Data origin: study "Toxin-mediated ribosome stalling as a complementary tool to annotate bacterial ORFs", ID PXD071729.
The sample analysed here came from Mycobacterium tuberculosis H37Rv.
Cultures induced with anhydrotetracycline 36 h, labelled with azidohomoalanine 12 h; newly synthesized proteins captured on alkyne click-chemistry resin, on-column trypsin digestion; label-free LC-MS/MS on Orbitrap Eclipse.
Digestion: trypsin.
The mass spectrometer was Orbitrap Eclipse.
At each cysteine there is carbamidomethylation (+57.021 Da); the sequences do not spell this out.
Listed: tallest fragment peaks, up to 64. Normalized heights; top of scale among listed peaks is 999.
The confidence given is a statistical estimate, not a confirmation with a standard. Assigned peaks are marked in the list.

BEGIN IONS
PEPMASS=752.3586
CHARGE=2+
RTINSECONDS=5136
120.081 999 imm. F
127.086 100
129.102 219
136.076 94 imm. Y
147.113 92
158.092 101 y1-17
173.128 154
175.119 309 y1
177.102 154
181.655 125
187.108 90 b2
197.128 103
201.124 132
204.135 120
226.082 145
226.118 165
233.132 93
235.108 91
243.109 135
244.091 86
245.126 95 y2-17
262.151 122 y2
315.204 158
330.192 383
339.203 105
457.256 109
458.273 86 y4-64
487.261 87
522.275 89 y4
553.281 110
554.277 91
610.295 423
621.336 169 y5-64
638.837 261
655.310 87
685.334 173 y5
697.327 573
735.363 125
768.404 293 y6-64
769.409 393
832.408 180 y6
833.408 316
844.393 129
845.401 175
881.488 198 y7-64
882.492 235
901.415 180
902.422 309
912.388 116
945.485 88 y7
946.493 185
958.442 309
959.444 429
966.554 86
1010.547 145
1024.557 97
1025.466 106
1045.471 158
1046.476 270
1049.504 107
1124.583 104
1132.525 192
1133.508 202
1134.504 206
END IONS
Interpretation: VSEN(+0.98)QLFYLM(+15.99)SR
Probability: 0.70
Also possible: VSENQ(+0.98)LFYLM(+15.99)SR (confidence 0.05); anything else (confidence 0.25)